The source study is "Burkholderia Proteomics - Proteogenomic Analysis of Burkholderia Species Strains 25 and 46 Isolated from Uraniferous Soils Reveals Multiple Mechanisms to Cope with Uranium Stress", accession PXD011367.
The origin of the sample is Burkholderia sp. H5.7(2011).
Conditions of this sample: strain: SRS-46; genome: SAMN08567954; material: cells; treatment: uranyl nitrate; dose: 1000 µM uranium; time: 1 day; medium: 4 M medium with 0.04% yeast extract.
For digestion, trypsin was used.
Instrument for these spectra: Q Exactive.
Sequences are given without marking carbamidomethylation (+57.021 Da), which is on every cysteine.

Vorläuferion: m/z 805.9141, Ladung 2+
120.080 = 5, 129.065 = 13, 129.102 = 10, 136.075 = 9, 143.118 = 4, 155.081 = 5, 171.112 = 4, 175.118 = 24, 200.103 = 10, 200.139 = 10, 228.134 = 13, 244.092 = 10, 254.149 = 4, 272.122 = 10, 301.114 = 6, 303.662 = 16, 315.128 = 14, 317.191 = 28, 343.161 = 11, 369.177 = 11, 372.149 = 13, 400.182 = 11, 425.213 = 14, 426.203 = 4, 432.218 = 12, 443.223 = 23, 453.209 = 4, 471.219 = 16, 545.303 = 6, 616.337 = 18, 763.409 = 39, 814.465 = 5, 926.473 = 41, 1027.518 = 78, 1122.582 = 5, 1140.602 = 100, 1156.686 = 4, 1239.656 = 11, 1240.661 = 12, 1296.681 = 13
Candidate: AGADGVLTYFALDAAR
Confidence: confident
Molecular formula: C72H111N19O23 | Calculated mass: 1609.8100 Da | Mass error: +2.2 ppm | Bonds covered: 13 of 15 | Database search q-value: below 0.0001
Peak assignments: 175.118 is y1 | 317.191 is y3 | 432.218 is y4 | 545.303 is y5 | 616.337 is y6 | 763.409 is y7 | 926.473 is y8 | 1027.518 is y9 | 1140.602 is y10 | 1239.656 is y11 | 1296.681 is y12 | 129.065 is b2 | 200.103 is b3 | 315.128 is b4 | 372.149 is b5 | 471.219 is b6 | 1122.582 is y10-H2O | 453.209 is b6-H2O | 443.223 is a6 | 244.092 is internal GAD | 272.122 is internal DGV | 301.114 is internal GADG | 343.161 is internal ADGV | 120.080 is immonium F | 136.075 is immonium Y | 1240.661 is y11 isotope